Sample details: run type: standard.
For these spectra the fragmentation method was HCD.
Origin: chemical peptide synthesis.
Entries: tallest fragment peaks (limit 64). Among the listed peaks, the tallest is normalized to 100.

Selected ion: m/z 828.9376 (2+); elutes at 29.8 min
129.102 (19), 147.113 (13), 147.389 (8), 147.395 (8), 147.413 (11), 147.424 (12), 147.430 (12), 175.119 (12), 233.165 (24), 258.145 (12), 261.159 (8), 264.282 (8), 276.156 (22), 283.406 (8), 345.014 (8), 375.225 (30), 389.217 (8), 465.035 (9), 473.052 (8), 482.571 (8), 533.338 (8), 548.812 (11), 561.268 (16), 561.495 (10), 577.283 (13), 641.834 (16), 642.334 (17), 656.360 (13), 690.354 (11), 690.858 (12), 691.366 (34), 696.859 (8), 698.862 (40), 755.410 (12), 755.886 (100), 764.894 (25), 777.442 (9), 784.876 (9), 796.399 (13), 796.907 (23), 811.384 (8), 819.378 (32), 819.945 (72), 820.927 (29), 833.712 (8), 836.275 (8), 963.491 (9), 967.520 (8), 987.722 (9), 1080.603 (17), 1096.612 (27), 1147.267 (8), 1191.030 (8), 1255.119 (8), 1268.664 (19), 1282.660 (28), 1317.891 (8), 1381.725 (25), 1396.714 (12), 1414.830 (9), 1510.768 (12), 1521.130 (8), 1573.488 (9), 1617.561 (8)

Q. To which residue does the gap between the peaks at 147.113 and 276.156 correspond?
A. That is a gap of 129.043, so it matches glutamate (E) (residue mass 129.043).

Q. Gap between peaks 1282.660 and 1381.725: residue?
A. They sit 99.065 apart, and that matches valine (V) (residue mass 99.068).

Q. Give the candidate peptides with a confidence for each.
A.
1) FIQGDIRHLSDVEK (0.99)

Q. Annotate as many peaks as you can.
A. y1-H2O at 129.102, y1 at 147.113, a2 at 233.165, y2-H2O at 258.145, b2 at 261.159, y2 at 276.156, y3 at 375.225, b3 at 389.217, y9^2 at 548.812, b5 at 561.268, y5 at 577.283, b11^2 at 641.834, b11^2+i at 642.334, b12^2 at 691.366, y12^2 at 698.862, y13^2 at 755.410, b13^2 at 755.886, p-H2O^2 at 819.945, b8 at 967.520, b9 at 1080.603, y9 at 1096.612, y11 at 1268.664, b11 at 1282.660, b12 at 1381.725, y12 at 1396.714, b13 at 1510.768

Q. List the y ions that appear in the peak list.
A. y1, y2, y3, y5, y9, y11, y12 and y13.

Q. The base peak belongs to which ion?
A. The peak at m/z 755.886 is assigned to b13^2, which represents the first 13 residues (FIQGDIRHLSDVE), charge 2+.